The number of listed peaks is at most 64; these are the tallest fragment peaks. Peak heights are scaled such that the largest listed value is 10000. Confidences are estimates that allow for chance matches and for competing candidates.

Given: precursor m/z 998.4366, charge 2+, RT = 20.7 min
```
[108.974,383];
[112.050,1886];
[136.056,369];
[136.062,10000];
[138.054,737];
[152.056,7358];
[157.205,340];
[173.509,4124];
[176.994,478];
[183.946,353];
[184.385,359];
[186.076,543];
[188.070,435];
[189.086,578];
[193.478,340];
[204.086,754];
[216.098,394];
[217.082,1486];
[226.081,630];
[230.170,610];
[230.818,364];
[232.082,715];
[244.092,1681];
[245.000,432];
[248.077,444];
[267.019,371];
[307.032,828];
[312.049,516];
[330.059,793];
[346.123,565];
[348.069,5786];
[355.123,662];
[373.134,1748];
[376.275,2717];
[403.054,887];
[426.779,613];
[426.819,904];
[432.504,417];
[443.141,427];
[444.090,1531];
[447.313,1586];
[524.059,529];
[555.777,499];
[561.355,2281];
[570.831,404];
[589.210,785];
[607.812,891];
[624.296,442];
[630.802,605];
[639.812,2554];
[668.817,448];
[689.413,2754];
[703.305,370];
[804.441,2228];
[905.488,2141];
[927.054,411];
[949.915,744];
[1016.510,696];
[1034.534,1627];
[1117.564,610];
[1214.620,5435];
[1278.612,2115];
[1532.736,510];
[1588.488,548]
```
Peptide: SEENEEPM[Oxidation]ETDQNAK[TMT6plex], probability 0.85; alternatively SEENEEP[Oxidation]METDQNAK[TMT6plex], probability 0.10
The site of the modification is ambiguous.
Modifications: oxidation on M8 and a TMT 6/10/11-plex tag on K15 | Bonds covered: 11 of 14 | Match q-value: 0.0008 | Protein match: Heat shock 70 kDa protein 4 (HSPA4, P34932) | Residues: 503-517 | Observed mass: 1994.859 Da
Fragment ions, taking the likeliest candidate:
* 189.086 = a2+
* 217.082 = b2+
* 230.170 = cleaved tag
* 346.123 = b3+
* 355.123 = int EEN-H2O
* 373.134 = int EEN
* 376.275 = y1+
* 443.141 = b4-NH3+
* 447.313 = y2+
* 561.355 = y3+
* 589.210 = b5+
* 607.812 = y9-CH4SO++
* 630.802 = y9-H2O++
* 639.812 = y9++
* 689.413 = y4+
* 804.441 = y5+
* 905.488 = y6+
* 1016.510 = y7-H2O+
* 1034.534 = y7+
* 1117.564 = y8-CH4SO+
* 1214.620 = y9-CH4SO+
* 1278.612 = y9+

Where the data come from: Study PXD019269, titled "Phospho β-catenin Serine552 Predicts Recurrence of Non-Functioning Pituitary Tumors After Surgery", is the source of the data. Sample from Homo sapiens. Phosphoproteomic comparison of non-functioning pituitary neuroendocrine tumours grouped as non-invasive/non-recurrent, invasive and recurrent, aiming to find phosphorylation markers of recurrence after surgery. Tumour lysates were pooled per subgroup, TMT 4-plex labelled, combined, fractionated into 12 fractions and each fraction run in duplicate. Conditions of this sample: material: pituitary tumour tissue; clinical group: non-functioning pituitary tumour; extract: TiO2 phosphopeptide enrichment; tmt channels: non-invasive/non-recurrent (126), invasive (127, 129), recurrent (130); fraction: bRPLC fraction 7. Digestion protease: trypsin. Instrument: LTQ Orbitrap (fragmentation by HCD).